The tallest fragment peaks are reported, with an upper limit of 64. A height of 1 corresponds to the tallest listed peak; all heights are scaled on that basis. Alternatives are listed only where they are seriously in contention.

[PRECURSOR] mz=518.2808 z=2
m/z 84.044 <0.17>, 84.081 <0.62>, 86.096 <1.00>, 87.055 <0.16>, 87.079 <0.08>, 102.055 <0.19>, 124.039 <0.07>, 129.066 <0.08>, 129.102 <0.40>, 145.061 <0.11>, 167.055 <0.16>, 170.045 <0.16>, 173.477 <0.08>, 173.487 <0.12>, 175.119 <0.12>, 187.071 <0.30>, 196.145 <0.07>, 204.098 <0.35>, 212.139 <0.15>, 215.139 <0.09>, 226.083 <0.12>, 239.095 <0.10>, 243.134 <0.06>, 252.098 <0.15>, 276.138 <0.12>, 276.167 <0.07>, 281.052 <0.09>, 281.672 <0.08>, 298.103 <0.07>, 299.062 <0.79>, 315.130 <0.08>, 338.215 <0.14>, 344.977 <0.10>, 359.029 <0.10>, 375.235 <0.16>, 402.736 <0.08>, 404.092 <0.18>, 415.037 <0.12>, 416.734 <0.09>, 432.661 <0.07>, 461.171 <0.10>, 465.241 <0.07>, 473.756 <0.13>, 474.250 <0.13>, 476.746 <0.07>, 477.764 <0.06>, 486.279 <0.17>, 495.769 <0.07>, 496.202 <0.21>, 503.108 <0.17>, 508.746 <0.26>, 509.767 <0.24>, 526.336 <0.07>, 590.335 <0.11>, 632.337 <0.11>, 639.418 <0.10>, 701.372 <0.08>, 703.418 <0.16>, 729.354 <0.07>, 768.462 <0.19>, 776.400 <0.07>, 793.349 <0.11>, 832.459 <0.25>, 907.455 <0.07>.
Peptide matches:
1) KM(+15.99)KSVIENA	almost certain
PTMs: oxidation on M2
Molecular formula: C43H78N12O15S
Monoisotopic mass: 1034.5430 Da
Mass error: +3.9 ppm
Cleavages seen: 6 of 8
Protein: MICOS complex subunit MIC60 (IMMT, Q16891)
Location: 304-312
Taxon: Homo sapiens
Neutral mass: 1034.547 Da
Order not shown by the fragments: K3-V5
Peaks accounted for:
m/z 84.044 <0.17> <imm. E-H2O>, 84.081 <0.62> <imm. K-NH3>, 86.096 <1.00> <imm. L/I>, 87.055 <0.16> <imm. N>, 87.079 <0.08> <none>, 102.055 <0.19> <imm. E>, 124.039 <0.07> <none>, 129.066 <0.08> <none>, 129.102 <0.40> <none>, 145.061 <0.11> <none>, 167.055 <0.16> <none>, 170.045 <0.16> <none>, 173.477 <0.08> <none>, 173.487 <0.12> <none>, 175.119 <0.12> <none>, 187.071 <0.30> <y2-NH3>, 196.145 <0.07> <none>, 204.098 <0.35> <y2>, 212.139 <0.15> <b2-CH4SO>, 215.139 <0.09> <none>, 226.083 <0.12> <none>, 239.095 <0.10> <none>, 243.134 <0.06> <none>, 252.098 <0.15> <none>, 276.138 <0.12> <b2>, 276.167 <0.07> <none>, 281.052 <0.09> <none>, 281.672 <0.08> <none>, 298.103 <0.07> <none>, 299.062 <0.79> <none>, 315.130 <0.08> <y3-H2O>, 338.215 <0.14> <none>, 344.977 <0.10> <none>, 359.029 <0.10> <none>, 375.235 <0.16> <none>, 402.736 <0.08> <none>, 404.092 <0.18> <none>, 415.037 <0.12> <none>, 416.734 <0.09> <b7(2+)>, 432.661 <0.07> <none>, 461.171 <0.10> <none>, 465.241 <0.07> <b8-NH3(2+)>, 473.756 <0.13> <b8(2+)>, 474.250 <0.13> <none>, 476.746 <0.07> <none>, 477.764 <0.06> <none>, 486.279 <0.17> <precursor-CH4SO(2+)>, 495.769 <0.07> <none>, 496.202 <0.21> <none>, 503.108 <0.17> <none>, 508.746 <0.26> <none>, 509.767 <0.24> <precursor-NH3(2+)>, 526.336 <0.07> <b5-CH4SO>, 590.335 <0.11> <b5>, 632.337 <0.11> <none>, 639.418 <0.10> <b6-CH4SO>, 701.372 <0.08> <none>, 703.418 <0.16> <b6>, 729.354 <0.07> <none>, 768.462 <0.19> <b7-CH4SO>, 776.400 <0.07> <none>, 793.349 <0.11> <none>, 832.459 <0.25> <b7>, 907.455 <0.07> <y8>.

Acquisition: Taxonomy: Homo sapiens. The sample: run type: fraction series; strain: SK-N-MC expressing HLA-A*02:01; material: cells; health: Ewing sarcoma; treatment: interferon gamma; dose: 100 IU/mL; time: 24 h; extract: HLA class I peptides (bb7.2 immunoprecipitation); fraction: 2. Digestion: none; peptides measured without protease treatment. Note that the data were acquired on Orbitrap Fusion with HCD fragmentation.